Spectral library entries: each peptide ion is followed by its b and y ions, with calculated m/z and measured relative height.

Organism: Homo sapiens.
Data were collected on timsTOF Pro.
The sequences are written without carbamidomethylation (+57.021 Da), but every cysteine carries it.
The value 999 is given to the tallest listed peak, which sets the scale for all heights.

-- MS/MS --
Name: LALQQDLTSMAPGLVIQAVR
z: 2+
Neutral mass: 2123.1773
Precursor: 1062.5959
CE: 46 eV
"ProductMz","Intensity","assignment"
"426.271","830","b4"
"554.330","599","b5"
"669.357","622","b6"
"685.436","453","y6"
"782.441","761","b7"
"883.488","799","b8"
"952.594","999","y9"
"1023.631","784","y10"
"1101.561","423","b10"
"1172.598","607","b11"
"1241.703","192","y12"
"1342.751","77","y13"
"1439.756","484","b14"
"1455.835","476","y14"

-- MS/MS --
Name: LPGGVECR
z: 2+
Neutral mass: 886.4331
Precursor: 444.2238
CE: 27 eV
"ProductMz","Intensity","assignment"
"325.187","204","b4"
"335.150","309","y2"
"464.192","216","y3"
"563.261","32","y4"
"620.282","367","y5"
"677.304","999","y6"
"774.356","70","y7"

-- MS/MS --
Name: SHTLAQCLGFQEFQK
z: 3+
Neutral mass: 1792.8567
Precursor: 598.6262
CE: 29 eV
"ProductMz","Intensity","assignment"
"225.098","493","b2"
"275.171","633","y2"
"326.146","413","b3"
"399.682","979","b7++"
"422.240","426","y3"
"439.230","699","b4"
"456.224","619","b8++"
"510.267","526","b5"
"551.282","446","y4"
"558.269","413","b10++"
"638.326","360","b6"
"679.341","706","y5"
"760.354","480","b13++"
"798.356","733","b7"
"826.409","400","y6"
"883.431","999","y7"
"911.440","473","b8"
"968.462","493","b9"
"996.515","380","y8"

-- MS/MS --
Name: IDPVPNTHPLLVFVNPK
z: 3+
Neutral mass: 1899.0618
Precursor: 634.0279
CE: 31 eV
"ProductMz","Intensity","assignment"
"244.166","335","y2"
"326.171","585","b3"
"358.208","647","y3"
"513.821","670","y9++"
"582.350","619","y10++"
"604.345","267","y5"
"632.874","340","y11++"
"738.422","999","y13++"
"787.956","477","y14++"
"816.498","562","y7"
"836.483","454","y15++"
"893.996","522","y16++"
"1026.635","874","y9"

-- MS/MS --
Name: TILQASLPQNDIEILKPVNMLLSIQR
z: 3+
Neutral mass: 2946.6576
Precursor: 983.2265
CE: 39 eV
"ProductMz","Intensity","assignment"
"328.223","999","b3"
"456.282","561","b4"
"527.319","546","b5"
"614.351","223","b6"
"649.884","622","y11++"
"727.435","738","b7"
"729.462","330","y6"
"1111.122","945","y19++"
"1167.664","500","y20++"
"1211.180","561","y21++"
"1246.699","254","y22++"
"1310.728","515","y23++"
"1367.270","692","y24++"
"1411.845","377","y12"

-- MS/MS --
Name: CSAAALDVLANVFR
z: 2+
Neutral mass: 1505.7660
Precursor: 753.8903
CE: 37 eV
"ProductMz","Intensity","assignment"
"390.144","719","b4"
"461.181","911","b5"
"574.265","683","b6"
"606.336","368","y5"
"689.292","999","b7"
"719.420","789","y6"
"818.488","561","y7"
"933.515","762","y8"
"1117.636","605","y10"
"1188.674","552","y11"

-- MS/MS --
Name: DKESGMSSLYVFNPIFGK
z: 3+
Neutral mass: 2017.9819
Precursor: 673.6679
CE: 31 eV
"ProductMz","Intensity","assignment"
"373.172","632","b3"
"561.340","999","y5"
"675.382","487","y6"
"735.298","743","b7"
"822.330","512","b8"
"822.451","675","y7"
"921.519","529","y8"
"935.414","85","b9"
"1084.583","649","y9"
"1098.477","401","b10"

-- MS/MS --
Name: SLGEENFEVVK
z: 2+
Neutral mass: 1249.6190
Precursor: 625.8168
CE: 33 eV
"ProductMz","Intensity","assignment"
"246.181","260","y2"
"258.145","344","b3"
"345.250","347","y3"
"387.187","176","b4"
"474.292","157","y4"
"621.361","157","y5"
"735.404","146","y6"
"777.341","265","b7"
"864.446","284","y7"
"993.489","295","y8"
"1005.452","152","b9"
"1050.510","999","y9"
"1163.594","271","y10"

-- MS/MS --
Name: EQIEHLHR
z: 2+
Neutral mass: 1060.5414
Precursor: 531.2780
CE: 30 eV
"ProductMz","Intensity","assignment"
"312.178","999","y2"
"371.193","500","b3"
"425.262","327","y3"
"500.235","300","b4"
"562.321","640","y4"
"637.294","340","b5"
"691.363","336","y5"
"750.378","232","b6"
"804.448","759","y6"
"887.437","390","b7"

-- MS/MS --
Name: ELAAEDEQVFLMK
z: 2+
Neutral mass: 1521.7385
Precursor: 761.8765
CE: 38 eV
"ProductMz","Intensity","assignment"
"243.134","547","b2"
"314.171","606","b3"
"385.208","646","b4"
"391.237","999","y3"
"514.251","398","b5"
"538.306","611","y4"
"629.278","428","b6"
"637.374","55","y5"
"765.433","368","y6"
"886.379","338","b8"
"894.475","437","y7"
"1009.502","601","y8"
"1138.545","522","y9"
"1209.582","373","y10"
"1280.619","104","y11"